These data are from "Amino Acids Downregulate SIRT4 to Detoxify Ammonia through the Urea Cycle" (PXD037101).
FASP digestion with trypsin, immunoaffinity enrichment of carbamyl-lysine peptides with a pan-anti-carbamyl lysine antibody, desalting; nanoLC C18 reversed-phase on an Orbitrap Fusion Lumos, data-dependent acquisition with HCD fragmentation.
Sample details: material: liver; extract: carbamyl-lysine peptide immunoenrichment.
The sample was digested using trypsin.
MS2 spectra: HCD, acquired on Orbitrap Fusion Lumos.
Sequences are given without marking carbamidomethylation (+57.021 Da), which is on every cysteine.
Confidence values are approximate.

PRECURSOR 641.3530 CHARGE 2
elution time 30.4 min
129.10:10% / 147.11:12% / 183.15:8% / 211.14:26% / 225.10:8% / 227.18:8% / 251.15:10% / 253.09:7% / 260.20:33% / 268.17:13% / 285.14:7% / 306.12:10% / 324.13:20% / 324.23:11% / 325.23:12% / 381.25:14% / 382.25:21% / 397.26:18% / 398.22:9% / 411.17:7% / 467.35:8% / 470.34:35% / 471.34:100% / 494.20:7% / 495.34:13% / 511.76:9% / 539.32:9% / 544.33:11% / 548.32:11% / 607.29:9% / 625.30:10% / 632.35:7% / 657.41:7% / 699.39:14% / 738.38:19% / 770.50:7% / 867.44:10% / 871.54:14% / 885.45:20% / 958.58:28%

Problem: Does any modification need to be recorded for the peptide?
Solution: No.

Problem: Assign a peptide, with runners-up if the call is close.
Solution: ADHSTLLFHLK (99%)

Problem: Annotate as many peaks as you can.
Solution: 129.10 y1-H2O; 147.11 y1; 225.10 int. HS; 227.18 int. LL; 251.15 int. HL; 253.09 int. DH; 260.20 y2; 285.14 int. FH; 306.12 b3-H2O; 324.13 b3; 397.26 y3; 398.22 int. LFH; 411.17 b4; 494.20 b5-H2O; 511.76 b9(2+); 539.32 y9-H2O(2+); 544.33 y4; 548.32 y9(2+); 607.29 b6-H2O; 625.30 b6; 632.35 p-H2O(2+); 657.41 y5; 738.38 b7; 770.50 y6; 867.44 b8-H2O; 871.54 y7; 885.45 b8; 958.58 y8

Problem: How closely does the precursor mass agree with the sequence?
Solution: Referenced to the computed m/z of 641.3511, the error is +2.9 ppm.